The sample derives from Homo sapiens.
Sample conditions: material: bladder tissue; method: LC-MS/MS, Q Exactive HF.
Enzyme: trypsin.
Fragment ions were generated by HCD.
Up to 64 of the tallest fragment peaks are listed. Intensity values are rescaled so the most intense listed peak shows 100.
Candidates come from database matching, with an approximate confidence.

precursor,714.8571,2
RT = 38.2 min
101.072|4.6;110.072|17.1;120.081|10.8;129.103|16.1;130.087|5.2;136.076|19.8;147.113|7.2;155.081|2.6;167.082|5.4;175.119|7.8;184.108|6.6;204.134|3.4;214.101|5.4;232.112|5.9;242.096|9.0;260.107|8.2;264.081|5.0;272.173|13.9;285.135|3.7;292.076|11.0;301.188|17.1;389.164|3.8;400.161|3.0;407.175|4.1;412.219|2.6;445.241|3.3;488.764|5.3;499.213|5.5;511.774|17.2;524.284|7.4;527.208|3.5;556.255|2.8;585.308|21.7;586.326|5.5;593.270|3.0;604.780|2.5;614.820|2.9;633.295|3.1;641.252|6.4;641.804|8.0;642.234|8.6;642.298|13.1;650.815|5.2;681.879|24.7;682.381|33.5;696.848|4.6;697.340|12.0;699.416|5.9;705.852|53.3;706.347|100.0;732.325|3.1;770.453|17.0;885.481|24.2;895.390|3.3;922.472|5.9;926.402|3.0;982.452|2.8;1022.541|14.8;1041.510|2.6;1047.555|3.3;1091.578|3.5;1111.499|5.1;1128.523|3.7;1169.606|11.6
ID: QMFHDALREPGK (confidence 99%)
Intensity explained: 67%
Cleavages seen: 9 of 11
Organism: Homo sapiens
Observed mass: 1427.700 Da
Residues the ladder does not order: Q1-M2, R8-E9
Fragment annotation:
147.113,y(1)
204.134,y(2)
301.188,y(3)
586.326,y(5)
699.416,y(6)
770.453,y(7)
885.481,y(8)
1022.541,y(9)
511.774,y(9)²⁺
1169.606,y(10)
585.308,y(10)²⁺
260.107,b(2)
407.175,b(3)
1128.523,b(9)
641.804,b(11)²⁺
129.103,y(1)-H2O
130.087,y(1)-NH3
412.219,y(4)-H2O
242.096,b(2)-H2O
389.164,b(3)-H2O
527.208,b(4)-NH3
641.252,b(5)-H2O
642.234,b(5)-NH3
982.452,b(8)-NH3
1111.499,b(9)-NH3
556.255,b(9)-NH3²⁺
604.780,b(10)-NH3²⁺
633.295,b(11)-NH3²⁺
101.072,a(1)
232.112,a(2)
705.852,p-H2O²⁺
706.347,p-NH3²⁺
155.081,internal PG
285.135,internal FH
400.161,internal FHD
110.072,immonium H
120.081,immonium F